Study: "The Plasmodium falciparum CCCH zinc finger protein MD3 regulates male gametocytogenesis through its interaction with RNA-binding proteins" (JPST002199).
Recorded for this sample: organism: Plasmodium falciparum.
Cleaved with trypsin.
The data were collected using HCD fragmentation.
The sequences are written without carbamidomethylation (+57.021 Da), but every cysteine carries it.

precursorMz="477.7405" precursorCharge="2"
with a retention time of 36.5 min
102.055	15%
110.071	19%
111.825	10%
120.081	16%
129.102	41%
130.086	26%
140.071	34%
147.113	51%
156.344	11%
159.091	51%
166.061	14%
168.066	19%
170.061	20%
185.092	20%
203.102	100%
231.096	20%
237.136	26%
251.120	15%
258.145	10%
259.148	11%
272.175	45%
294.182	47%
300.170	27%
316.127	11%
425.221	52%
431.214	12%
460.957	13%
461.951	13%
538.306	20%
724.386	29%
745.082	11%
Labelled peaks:
y1: 147.113
y2: 294.182
y3: 425.221
y4: 538.306
y5: 724.386
b2: 231.096
y1-H2O: 129.102
y1-NH3: 130.086
a2: 203.102
int WI-CO: 272.175
int WI: 300.170
int EW: 316.127
int WIM: 431.214
imm. E: 102.055
imm. F: 120.081
imm. W: 159.091
Sequence: TEWIMFK
Probability correct: 99%
Also possible: nothing close
Elemental formula: C46H67N9O11S; Mass error: -1.7 ppm; Explained intensity: 70%; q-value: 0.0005